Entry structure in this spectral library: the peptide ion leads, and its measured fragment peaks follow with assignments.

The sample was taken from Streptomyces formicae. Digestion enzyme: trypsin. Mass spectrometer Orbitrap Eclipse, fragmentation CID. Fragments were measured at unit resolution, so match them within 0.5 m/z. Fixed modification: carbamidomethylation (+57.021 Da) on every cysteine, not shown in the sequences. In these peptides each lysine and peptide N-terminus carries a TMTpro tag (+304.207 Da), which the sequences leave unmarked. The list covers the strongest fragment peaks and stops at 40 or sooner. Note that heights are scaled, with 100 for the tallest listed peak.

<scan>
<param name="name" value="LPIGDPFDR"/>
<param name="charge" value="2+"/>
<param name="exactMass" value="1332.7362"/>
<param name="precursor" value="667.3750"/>
<peaks>
  <pt mz="305.3" intensity="2"/>
  <pt mz="390.3" intensity="4" assignment="a1"/>
  <pt mz="418.3" intensity="24" assignment="b1"/>
  <pt mz="429.1" intensity="5"/>
  <pt mz="451.3" intensity="2"/>
  <pt mz="517.2" intensity="2"/>
  <pt mz="534.3" intensity="100" assignment="y4"/>
  <pt mz="535.2" intensity="8" assignment="y4 iso1"/>
  <pt mz="550.3" intensity="1"/>
  <pt mz="585.3" intensity="1"/>
  <pt mz="593.8" intensity="1"/>
  <pt mz="628.4" intensity="3" assignment="b3"/>
  <pt mz="632.2" intensity="1"/>
  <pt mz="646.4" intensity="1"/>
  <pt mz="649.4" intensity="4" assignment="y5"/>
  <pt mz="650.3" intensity="1" assignment="y5 iso1"/>
  <pt mz="658.4" intensity="2"/>
  <pt mz="726.3" intensity="1"/>
  <pt mz="775.4" intensity="2"/>
  <pt mz="799.4" intensity="3"/>
  <pt mz="800.5" intensity="86" assignment="b5"/>
  <pt mz="801.5" intensity="11" assignment="b5 iso1"/>
  <pt mz="916.5" intensity="22" assignment="y8"/>
  <pt mz="917.5" intensity="4" assignment="y8 iso1"/>
  <pt mz="1104.6" intensity="3"/>
  <pt mz="1105.6" intensity="4"/>
  <pt mz="1159.6" intensity="10" assignment="b8"/>
  <pt mz="1160.6" intensity="2" assignment="b8 iso1"/>
  <pt mz="1173.6" intensity="1"/>
  <pt mz="1176.6" intensity="3"/>
  <pt mz="1177.6" intensity="6"/>
  <pt mz="1178.6" intensity="8"/>
  <pt mz="1179.6" intensity="3"/>
</peaks>
</scan>
Assignment confidence: high, 99%

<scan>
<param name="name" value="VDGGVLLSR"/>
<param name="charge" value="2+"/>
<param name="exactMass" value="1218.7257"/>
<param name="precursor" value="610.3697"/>
<peaks>
  <pt mz="230.1" intensity="7"/>
  <pt mz="355.0" intensity="8"/>
  <pt mz="376.2" intensity="5" assignment="a1"/>
  <pt mz="404.3" intensity="18" assignment="b1"/>
  <pt mz="432.2" intensity="7"/>
  <pt mz="451.3" intensity="19"/>
  <pt mz="452.2" intensity="13"/>
  <pt mz="519.3" intensity="84" assignment="b2"/>
  <pt mz="520.2" intensity="6" assignment="b2 iso1"/>
  <pt mz="564.3" intensity="13"/>
  <pt mz="565.4" intensity="9"/>
  <pt mz="575.3" intensity="10"/>
  <pt mz="575.7" intensity="10"/>
  <pt mz="583.9" intensity="7"/>
  <pt mz="589.5" intensity="30"/>
  <pt mz="592.4" intensity="23"/>
  <pt mz="593.4" intensity="6"/>
  <pt mz="595.2" intensity="5"/>
  <pt mz="601.4" intensity="70" assignment="parent-H2O++"/>
  <pt mz="633.5" intensity="5" assignment="b4"/>
  <pt mz="701.4" intensity="100" assignment="y7"/>
  <pt mz="702.5" intensity="10" assignment="y7 iso1"/>
  <pt mz="732.5" intensity="19" assignment="b5"/>
  <pt mz="735.4" intensity="7"/>
  <pt mz="788.5" intensity="6"/>
  <pt mz="816.5" intensity="30" assignment="y8"/>
  <pt mz="845.5" intensity="19" assignment="b6"/>
  <pt mz="915.5" intensity="11"/>
  <pt mz="958.6" intensity="12" assignment="b7"/>
  <pt mz="990.6" intensity="16"/>
  <pt mz="1045.6" intensity="15" assignment="b8"/>
  <pt mz="1046.6" intensity="7" assignment="b8 iso1"/>
  <pt mz="1058.6" intensity="18"/>
  <pt mz="1059.6" intensity="63"/>
  <pt mz="1060.5" intensity="25"/>
  <pt mz="1061.6" intensity="32"/>
  <pt mz="1062.6" intensity="63"/>
  <pt mz="1063.6" intensity="60"/>
  <pt mz="1064.6" intensity="89"/>
  <pt mz="1065.6" intensity="42"/>
</peaks>
</scan>
Assignment confidence: high, 99%

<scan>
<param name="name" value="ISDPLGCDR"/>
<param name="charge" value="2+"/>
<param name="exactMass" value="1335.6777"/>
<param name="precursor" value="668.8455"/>
<peaks>
  <pt mz="390.3" intensity="1" assignment="a1"/>
  <pt mz="418.3" intensity="5" assignment="b1"/>
  <pt mz="447.3" intensity="2"/>
  <pt mz="505.4" intensity="2"/>
  <pt mz="606.1" intensity="1"/>
  <pt mz="609.8" intensity="2"/>
  <pt mz="616.4" intensity="2"/>
  <pt mz="619.3" intensity="3"/>
  <pt mz="620.3" intensity="90" assignment="b3 or y5"/>
  <pt mz="621.0" intensity="3"/>
  <pt mz="621.4" intensity="5"/>
  <pt mz="623.4" intensity="1"/>
  <pt mz="633.9" intensity="2"/>
  <pt mz="638.3" intensity="1"/>
  <pt mz="649.3" intensity="1"/>
  <pt mz="659.8" intensity="3" assignment="parent-H2O++"/>
  <pt mz="662.9" intensity="1"/>
  <pt mz="717.4" intensity="100" assignment="y6"/>
  <pt mz="718.3" intensity="10" assignment="y6 iso1"/>
  <pt mz="718.9" intensity="1"/>
  <pt mz="830.4" intensity="2" assignment="b5"/>
  <pt mz="890.4" intensity="1"/>
  <pt mz="919.4" intensity="5" assignment="y8"/>
  <pt mz="1107.5" intensity="2"/>
  <pt mz="1162.5" intensity="7" assignment="b8"/>
  <pt mz="1175.5" intensity="2"/>
  <pt mz="1176.6" intensity="7"/>
  <pt mz="1177.4" intensity="2"/>
  <pt mz="1178.6" intensity="2"/>
  <pt mz="1179.5" intensity="7"/>
  <pt mz="1180.6" intensity="7"/>
  <pt mz="1181.6" intensity="7"/>
  <pt mz="1182.5" intensity="4"/>
</peaks>
</scan>
Assignment confidence: high, 99%

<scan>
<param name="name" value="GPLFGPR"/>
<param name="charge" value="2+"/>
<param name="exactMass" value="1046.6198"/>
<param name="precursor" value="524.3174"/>
<peaks>
  <pt mz="175.1" intensity="3" assignment="y1"/>
  <pt mz="230.1" intensity="4"/>
  <pt mz="255.0" intensity="8"/>
  <pt mz="272.1" intensity="3" assignment="y2"/>
  <pt mz="312.1" intensity="16" assignment="y3-NH3"/>
  <pt mz="329.0" intensity="5"/>
  <pt mz="362.1" intensity="6" assignment="b1"/>
  <pt mz="411.1" intensity="3"/>
  <pt mz="459.3" intensity="10" assignment="b2"/>
  <pt mz="474.7" intensity="4"/>
  <pt mz="476.1" intensity="3" assignment="y4"/>
  <pt mz="488.8" intensity="4"/>
  <pt mz="489.2" intensity="6"/>
  <pt mz="493.3" intensity="8"/>
  <pt mz="496.3" intensity="12"/>
  <pt mz="503.3" intensity="11"/>
  <pt mz="505.1" intensity="3"/>
  <pt mz="506.2" intensity="22"/>
  <pt mz="512.7" intensity="7"/>
  <pt mz="515.3" intensity="25" assignment="parent-H2O++"/>
  <pt mz="548.3" intensity="3"/>
  <pt mz="572.4" intensity="14" assignment="b3"/>
  <pt mz="613.6" intensity="8"/>
  <pt mz="613.9" intensity="3"/>
  <pt mz="686.3" intensity="3" assignment="y6"/>
  <pt mz="719.4" intensity="26" assignment="b4"/>
  <pt mz="776.5" intensity="20" assignment="b5"/>
  <pt mz="818.4" intensity="10"/>
  <pt mz="873.4" intensity="4" assignment="b6"/>
  <pt mz="886.5" intensity="9"/>
  <pt mz="887.3" intensity="23"/>
  <pt mz="887.6" intensity="21"/>
  <pt mz="888.5" intensity="11"/>
  <pt mz="889.4" intensity="14"/>
  <pt mz="890.4" intensity="39"/>
  <pt mz="891.1" intensity="3"/>
  <pt mz="891.5" intensity="79"/>
  <pt mz="892.5" intensity="100"/>
  <pt mz="893.5" intensity="31"/>
  <pt mz="920.3" intensity="4"/>
</peaks>
</scan>
Assignment confidence: high, 99%

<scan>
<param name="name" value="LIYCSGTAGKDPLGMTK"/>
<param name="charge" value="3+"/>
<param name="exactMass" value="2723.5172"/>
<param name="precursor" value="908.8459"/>
<peaks>
  <pt mz="418.3" intensity="10" assignment="b1"/>
  <pt mz="531.4" intensity="8" assignment="b2"/>
  <pt mz="740.4" intensity="12" assignment="y4"/>
  <pt mz="741.4" intensity="7" assignment="y4 iso1"/>
  <pt mz="778.3" intensity="11" assignment="y9++"/>
  <pt mz="791.8" intensity="10"/>
  <pt mz="830.6" intensity="9" assignment="b10++"/>
  <pt mz="873.9" intensity="16"/>
  <pt mz="887.9" intensity="56"/>
  <pt mz="888.4" intensity="100" assignment="b11++"/>
  <pt mz="889.0" intensity="23"/>
  <pt mz="891.2" intensity="8"/>
  <pt mz="891.7" intensity="8"/>
  <pt mz="950.5" intensity="59" assignment="y6"/>
  <pt mz="951.6" intensity="48"/>
  <pt mz="952.6" intensity="9"/>
  <pt mz="992.9" intensity="8"/>
  <pt mz="993.5" intensity="9" assignment="b13++"/>
  <pt mz="1016.5" intensity="7" assignment="y14++"/>
  <pt mz="1055.6" intensity="6"/>
  <pt mz="1066.5" intensity="8"/>
  <pt mz="1087.5" intensity="8" assignment="b15++"/>
  <pt mz="1098.1" intensity="13" assignment="y15++"/>
  <pt mz="1098.5" intensity="8"/>
  <pt mz="1138.1" intensity="7"/>
  <pt mz="1154.6" intensity="15" assignment="y16++"/>
  <pt mz="1211.2" intensity="6"/>
  <pt mz="1247.1" intensity="8"/>
  <pt mz="1248.6" intensity="10"/>
  <pt mz="1276.0" intensity="7"/>
  <pt mz="1276.6" intensity="7"/>
  <pt mz="1282.6" intensity="12"/>
  <pt mz="1283.1" intensity="45"/>
  <pt mz="1283.6" intensity="36"/>
  <pt mz="1284.1" intensity="35"/>
  <pt mz="1284.7" intensity="44"/>
  <pt mz="1285.2" intensity="38"/>
  <pt mz="1285.6" intensity="36"/>
  <pt mz="1286.2" intensity="35"/>
  <pt mz="1286.7" intensity="15"/>
</peaks>
</scan>
Assignment confidence: high, 99%

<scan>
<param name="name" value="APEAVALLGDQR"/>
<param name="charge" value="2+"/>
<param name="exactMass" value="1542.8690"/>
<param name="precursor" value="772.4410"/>
<peaks>
  <pt mz="303.2" intensity="45" assignment="y2"/>
  <pt mz="376.2" intensity="35" assignment="b1"/>
  <pt mz="561.3" intensity="19"/>
  <pt mz="569.4" intensity="9"/>
  <pt mz="602.3" intensity="13" assignment="b3"/>
  <pt mz="602.6" intensity="15"/>
  <pt mz="640.0" intensity="15"/>
  <pt mz="640.4" intensity="22"/>
  <pt mz="673.4" intensity="11" assignment="b4"/>
  <pt mz="694.8" intensity="14"/>
  <pt mz="711.9" intensity="9"/>
  <pt mz="719.8" intensity="16"/>
  <pt mz="737.3" intensity="15"/>
  <pt mz="737.7" intensity="21"/>
  <pt mz="741.5" intensity="13"/>
  <pt mz="743.4" intensity="17"/>
  <pt mz="745.8" intensity="25"/>
  <pt mz="746.2" intensity="34"/>
  <pt mz="746.6" intensity="13"/>
  <pt mz="751.4" intensity="18"/>
  <pt mz="754.3" intensity="38" assignment="b5-H2O or y7-H2O"/>
  <pt mz="754.8" intensity="13"/>
  <pt mz="755.4" intensity="38" assignment="y7-NH3"/>
  <pt mz="763.3" intensity="17" assignment="parent-H2O++"/>
  <pt mz="763.7" intensity="11"/>
  <pt mz="942.5" intensity="10" assignment="y9"/>
  <pt mz="956.7" intensity="12" assignment="b7"/>
  <pt mz="1069.6" intensity="10" assignment="b8"/>
  <pt mz="1076.5" intensity="14"/>
  <pt mz="1168.6" intensity="100" assignment="y11"/>
  <pt mz="1169.7" intensity="21" assignment="y11 iso1"/>
  <pt mz="1241.7" intensity="85" assignment="b10"/>
  <pt mz="1242.8" intensity="12" assignment="b10 iso1"/>
  <pt mz="1314.7" intensity="9"/>
  <pt mz="1383.7" intensity="29"/>
  <pt mz="1384.7" intensity="11"/>
  <pt mz="1386.8" intensity="27"/>
  <pt mz="1387.8" intensity="23"/>
  <pt mz="1388.7" intensity="29"/>
  <pt mz="1389.7" intensity="18"/>
</peaks>
</scan>
Assignment confidence: high, 99%